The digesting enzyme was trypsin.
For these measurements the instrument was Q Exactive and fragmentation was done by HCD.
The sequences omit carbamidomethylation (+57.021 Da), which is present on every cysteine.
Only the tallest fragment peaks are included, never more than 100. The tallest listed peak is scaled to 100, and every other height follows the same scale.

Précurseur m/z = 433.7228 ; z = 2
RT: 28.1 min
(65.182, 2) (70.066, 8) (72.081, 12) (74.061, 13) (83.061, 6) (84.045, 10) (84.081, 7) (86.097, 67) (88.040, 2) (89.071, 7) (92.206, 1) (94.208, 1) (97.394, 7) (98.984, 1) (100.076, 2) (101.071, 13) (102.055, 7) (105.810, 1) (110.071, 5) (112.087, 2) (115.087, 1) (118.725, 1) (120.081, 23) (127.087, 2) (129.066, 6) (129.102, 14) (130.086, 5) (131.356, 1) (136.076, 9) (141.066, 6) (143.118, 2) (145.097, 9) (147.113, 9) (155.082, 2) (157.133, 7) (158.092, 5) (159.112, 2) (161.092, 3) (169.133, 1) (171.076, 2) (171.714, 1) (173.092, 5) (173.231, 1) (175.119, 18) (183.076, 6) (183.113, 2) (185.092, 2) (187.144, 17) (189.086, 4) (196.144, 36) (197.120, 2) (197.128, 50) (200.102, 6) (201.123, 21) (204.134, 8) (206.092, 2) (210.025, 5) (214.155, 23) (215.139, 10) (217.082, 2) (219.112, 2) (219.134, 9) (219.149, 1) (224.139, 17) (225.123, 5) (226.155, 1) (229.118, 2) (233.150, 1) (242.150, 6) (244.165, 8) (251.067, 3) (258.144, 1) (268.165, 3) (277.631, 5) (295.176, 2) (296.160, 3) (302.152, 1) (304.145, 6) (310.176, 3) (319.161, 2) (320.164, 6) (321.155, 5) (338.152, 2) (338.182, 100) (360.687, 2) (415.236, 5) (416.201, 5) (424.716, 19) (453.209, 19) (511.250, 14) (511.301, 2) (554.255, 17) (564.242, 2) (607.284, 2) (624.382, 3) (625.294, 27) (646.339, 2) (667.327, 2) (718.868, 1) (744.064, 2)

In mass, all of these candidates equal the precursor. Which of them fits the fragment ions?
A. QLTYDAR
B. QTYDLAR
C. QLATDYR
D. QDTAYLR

C.

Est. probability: 98%
Peak labels:
y(1) 175.12
y(2) 338.18
y(3) 453.21
y(4) 554.26
y(4)++ 277.63
y(5) 625.29
b(2) 242.15
y(1)-NH3 158.09
y(2)-NH3 321.16
y(5)-H2O 607.28
y(5)-H2O++ 304.15
y(6)-H2O++ 360.69
b(2)-H2O 224.14
b(2)-NH3 225.12
b(3)-H2O 295.18
b(3)-NH3 296.16
b(5)-H2O 511.25
a(1) 101.07
a(2) 214.16
precursor-H2O++ 424.72
int(AT-CO) 145.10
int(AT-H2O) 155.08
int(AT) 173.09
int(TD-CO) 189.09
int(TD) 217.08
T immonium 74.06
Q-NH3 immonium 84.05
L/I immonium 86.10
D immonium 88.04
R-NH3 immonium 112.09
Y immonium 136.08